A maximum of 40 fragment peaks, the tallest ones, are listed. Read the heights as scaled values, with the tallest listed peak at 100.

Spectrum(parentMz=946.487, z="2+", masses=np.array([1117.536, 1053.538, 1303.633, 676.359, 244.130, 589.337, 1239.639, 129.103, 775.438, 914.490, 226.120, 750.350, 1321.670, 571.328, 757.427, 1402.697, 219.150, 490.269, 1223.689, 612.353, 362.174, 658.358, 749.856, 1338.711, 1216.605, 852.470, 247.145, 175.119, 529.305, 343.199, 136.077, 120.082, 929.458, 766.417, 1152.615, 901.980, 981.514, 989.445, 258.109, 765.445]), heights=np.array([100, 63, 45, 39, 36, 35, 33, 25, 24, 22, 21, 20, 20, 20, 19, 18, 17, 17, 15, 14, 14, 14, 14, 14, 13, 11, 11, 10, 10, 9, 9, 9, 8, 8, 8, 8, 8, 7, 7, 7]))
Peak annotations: 529.31 y4; 1117.54 y9; 1303.63 y11 +SV; 1402.70 y12 +V; 247.15 b2 +FV; 362.17 b3 +D; 490.27 b4 +K; 589.34 b5 +V; 676.36 b6 +S; 775.44 b7 +V; 1216.61 b11; 129.10 y1-H2O; 612.35 y5-CH4SO; 1053.54 y9-CH4SO; 1239.64 y11-CH4SO; 1338.71 y12-CH4SO; 571.33 b5-H2O; 658.36 b6-H2O; 757.43 b7-H2O; 219.15 a2; 914.49 p-CH4SO 2+; 226.12 int(PQ); 244.13 int(DK); 343.20 int(VDK); 120.08 imm(F)
Likeliest peptide: FVDKVSVPQTDM[Oxidation]RPEK
P(correct): 0.99
Other contenders: none close
Mods: oxidation on M12
Formula: C82H134N22O27S
Calculated monoisotopic mass: 1890.9509 Da
Cleavages seen: 8 of 15
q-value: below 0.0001
Protein: Integrin beta-4 (ITGB4, P16144)
Residues: 174-189
Species: Homo sapiens
Order not fixed by the main ion series: F1-V2, P8-D11, R13-K16

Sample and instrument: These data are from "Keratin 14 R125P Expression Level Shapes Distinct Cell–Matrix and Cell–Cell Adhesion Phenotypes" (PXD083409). Source species: Homo sapiens. The sample: material: integrin adhesion complexes from keratinocytes; time: 72 h culture; extract: DTBP-crosslinked integrin adhesion complex isolation, in-gel trypsin digestion. The sample was digested using trypsin. These spectra were measured on Q Exactive HF.